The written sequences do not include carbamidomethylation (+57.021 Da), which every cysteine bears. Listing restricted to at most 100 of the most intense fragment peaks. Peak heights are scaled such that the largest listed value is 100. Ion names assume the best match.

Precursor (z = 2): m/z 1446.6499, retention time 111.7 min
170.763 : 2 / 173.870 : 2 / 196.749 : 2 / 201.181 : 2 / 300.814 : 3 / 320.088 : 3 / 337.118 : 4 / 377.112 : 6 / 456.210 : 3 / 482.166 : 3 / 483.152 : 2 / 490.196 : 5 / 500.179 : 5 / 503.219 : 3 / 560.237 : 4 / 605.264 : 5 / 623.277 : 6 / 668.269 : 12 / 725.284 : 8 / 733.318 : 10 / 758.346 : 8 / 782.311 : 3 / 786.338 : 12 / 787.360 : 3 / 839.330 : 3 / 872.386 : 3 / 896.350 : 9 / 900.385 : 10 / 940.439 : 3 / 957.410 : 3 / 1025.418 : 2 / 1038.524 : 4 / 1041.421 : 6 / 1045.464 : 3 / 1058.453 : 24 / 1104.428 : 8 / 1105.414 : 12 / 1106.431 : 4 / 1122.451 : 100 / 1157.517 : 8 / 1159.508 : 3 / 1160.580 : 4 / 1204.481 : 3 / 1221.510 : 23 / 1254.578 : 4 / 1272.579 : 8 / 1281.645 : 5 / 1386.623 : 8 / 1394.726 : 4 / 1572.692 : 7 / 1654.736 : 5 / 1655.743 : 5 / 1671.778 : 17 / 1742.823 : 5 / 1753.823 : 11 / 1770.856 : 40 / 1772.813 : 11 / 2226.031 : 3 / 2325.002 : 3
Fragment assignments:
337.12 → y3
500.18 → y4
668.27 → y6
725.28 → y7
782.31 → y8
839.33 → y9
896.35 → y10
1025.42 → y11
1122.45 → y12
1221.51 → y13
377.11 → b3
490.20 → b4
733.32 → b6
1045.46 → b9
1159.51 → b10
1272.58 → b11
1386.62 → b12
1572.69 → b13
1671.78 → b14
1770.86 → b15
320.09 → y3-NH3
482.17 → y4-H2O
483.15 → y4-NH3
1058.45 → y12-CH4SO
1104.43 → y12-H2O
1105.41 → y12-NH3
1157.52 → y13-CH4SO
1204.48 → y13-NH3
900.39 → b8-NH3
1254.58 → b11-H2O
1654.74 → b14-NH3
1753.82 → b15-NH3
1655.74 → b14-NH3 isotope
What it could be:
1. TCDIKDPSQNINWVVPEGGGGPAYNGM[Oxidation] (prob. 0.99)
Modifications: oxidation on M27
Theoretical neutral mass: 2891.2854 Da
Mass error: -0.1 ppm
Backbone bonds with an ion: 18 of 26
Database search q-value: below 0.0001
Protein match: Electron transfer flavoprotein-ubiquinone oxidoreductase, mitochondrial (Etfdh, Q6UPE1)
Species: Rattus norvegicus

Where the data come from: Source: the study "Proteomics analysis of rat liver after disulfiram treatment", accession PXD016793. The sample was prepared from Rattus norvegicus. The digest was prepared with trypsin. Fragmentation was carried out by HCD, with Q Exactive as the instrument.